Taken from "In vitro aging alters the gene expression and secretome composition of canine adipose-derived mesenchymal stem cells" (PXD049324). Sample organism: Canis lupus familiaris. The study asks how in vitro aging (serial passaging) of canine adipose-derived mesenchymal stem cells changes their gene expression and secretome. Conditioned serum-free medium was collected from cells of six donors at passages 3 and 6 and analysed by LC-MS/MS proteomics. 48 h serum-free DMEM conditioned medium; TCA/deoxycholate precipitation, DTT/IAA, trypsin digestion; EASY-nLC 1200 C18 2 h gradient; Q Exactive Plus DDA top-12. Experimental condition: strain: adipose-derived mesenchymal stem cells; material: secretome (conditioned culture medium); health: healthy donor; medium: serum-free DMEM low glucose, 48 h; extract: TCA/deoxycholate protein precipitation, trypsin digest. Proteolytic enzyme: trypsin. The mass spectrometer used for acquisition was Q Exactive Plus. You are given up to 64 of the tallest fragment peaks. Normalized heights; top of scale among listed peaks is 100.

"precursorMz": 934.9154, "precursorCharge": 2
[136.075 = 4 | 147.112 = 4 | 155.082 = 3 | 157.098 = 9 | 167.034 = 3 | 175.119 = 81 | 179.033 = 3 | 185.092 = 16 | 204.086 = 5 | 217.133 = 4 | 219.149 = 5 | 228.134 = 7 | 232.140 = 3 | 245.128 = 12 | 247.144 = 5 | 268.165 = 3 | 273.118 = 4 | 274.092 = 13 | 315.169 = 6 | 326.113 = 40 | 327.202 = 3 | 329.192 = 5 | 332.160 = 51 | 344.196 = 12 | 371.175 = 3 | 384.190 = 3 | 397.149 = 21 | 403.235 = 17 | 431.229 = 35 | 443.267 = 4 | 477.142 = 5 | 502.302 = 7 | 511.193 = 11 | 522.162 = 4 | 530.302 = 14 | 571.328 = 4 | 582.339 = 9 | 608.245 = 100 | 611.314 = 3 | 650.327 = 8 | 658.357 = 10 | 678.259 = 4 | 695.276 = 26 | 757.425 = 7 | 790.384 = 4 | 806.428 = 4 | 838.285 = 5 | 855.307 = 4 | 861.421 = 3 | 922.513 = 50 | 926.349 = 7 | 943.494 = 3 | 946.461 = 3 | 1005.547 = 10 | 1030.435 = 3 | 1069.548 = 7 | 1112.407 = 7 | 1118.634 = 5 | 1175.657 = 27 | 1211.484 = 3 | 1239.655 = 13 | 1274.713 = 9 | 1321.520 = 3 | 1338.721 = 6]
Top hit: SPFVVQVGEAC(+57.02)SPNAC(+47.98)R, 0.90
Modifications: carbamidomethylation on C11 and trioxidation on C16; Molecular formula: C76H121N23O28S2; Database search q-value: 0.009; Order taken from the database: S1-P2, G8-E9
Matched peaks:
a2	157.098
y1	175.119
b2	185.092
int(PF-CO)	217.133
int(FV-CO)	219.149
int(VQ)	228.134
int(PF)	245.128
int(FV)	247.144
y2	326.113
int(VVQ)	327.202
b3	332.160
int(PFV)	344.196
y3	397.149
a4	403.235
b4	431.229
int(PFVV)	443.267
a5	502.302
y4	511.193
b5	530.302
y5	608.245
b6	658.357
y6-NH3	678.259
y6	695.276
b7	757.425
y7-NH3	838.285
y7	855.307
y8	926.349
b9	943.494
y10	1112.407
y11	1211.484
y12-H2O	1321.520